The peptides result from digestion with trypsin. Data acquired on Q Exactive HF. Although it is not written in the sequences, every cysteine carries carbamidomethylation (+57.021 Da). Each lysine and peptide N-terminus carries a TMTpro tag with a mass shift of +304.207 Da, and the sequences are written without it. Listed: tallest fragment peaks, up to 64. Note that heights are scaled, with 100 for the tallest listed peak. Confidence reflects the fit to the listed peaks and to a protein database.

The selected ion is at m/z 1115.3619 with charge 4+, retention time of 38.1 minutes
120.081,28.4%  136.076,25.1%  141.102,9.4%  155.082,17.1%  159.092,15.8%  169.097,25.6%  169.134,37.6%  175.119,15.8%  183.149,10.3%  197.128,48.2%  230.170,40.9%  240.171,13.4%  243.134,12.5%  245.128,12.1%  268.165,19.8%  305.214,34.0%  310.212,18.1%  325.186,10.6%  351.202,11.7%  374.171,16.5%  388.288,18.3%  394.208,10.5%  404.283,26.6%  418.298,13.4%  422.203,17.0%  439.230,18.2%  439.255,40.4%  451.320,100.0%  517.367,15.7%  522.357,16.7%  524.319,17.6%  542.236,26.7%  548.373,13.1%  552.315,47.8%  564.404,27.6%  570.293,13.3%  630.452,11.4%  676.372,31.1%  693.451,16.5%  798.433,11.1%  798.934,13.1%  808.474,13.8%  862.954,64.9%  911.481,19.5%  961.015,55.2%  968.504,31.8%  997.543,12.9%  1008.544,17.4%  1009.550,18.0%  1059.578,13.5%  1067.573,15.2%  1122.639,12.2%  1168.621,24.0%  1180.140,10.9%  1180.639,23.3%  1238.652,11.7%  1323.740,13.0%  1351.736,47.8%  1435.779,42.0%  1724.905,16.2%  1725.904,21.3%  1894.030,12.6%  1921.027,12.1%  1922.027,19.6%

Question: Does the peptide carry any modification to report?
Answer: No, none.

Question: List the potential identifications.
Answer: FGIRDDMVLPFEPVPVLEIPGIGNLPAVTVCDELK
Certainty: firm
Competing matches: none

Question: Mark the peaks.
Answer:
* 120.081 = Imm-F
* 141.102 = int. PA-CO
* 155.082 = int. PG
* 169.097 = int. PA
* 169.134 = int. PV-CO
* 197.128 = int. PV
* 243.134 = int. LE
* 245.128 = int. PF
* 268.165 = int. IPG
* 305.214 = whole tag
* 310.212 = int. VLP
* 325.186 = int. NLP
* 374.171 = int. PFE
* 439.230 = int. PGIGN
* 439.255 = int. PVLE
* 451.320 = y(1)
* 552.315 = int. PGIGNL
* 564.404 = y(2)
* 570.293 = b(7)++
* 676.372 = b(9)++
* 693.451 = y(3)
* 798.433 = b(11)++
* 798.934 = b(11)++ isotope
* 808.474 = y(4)
* 862.954 = b(12)++
* 911.481 = b(13)++
* 961.015 = b(14)++
* 968.504 = y(5)
* 1008.544 = b(6)
* 1009.550 = b(15)++
* 1067.573 = y(6)
* 1168.621 = y(7)
* 1180.140 = b(18)++
* 1180.639 = b(18)++ isotope
* 1238.652 = b(8)
* 1323.740 = a(9)
* 1351.736 = b(9)
* 1435.779 = y(10)
* 1724.905 = b(12)
* 1725.904 = b(12) isotope
* 1921.027 = b(14)
* 1922.027 = b(14) isotope

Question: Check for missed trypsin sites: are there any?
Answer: 1, located after R4.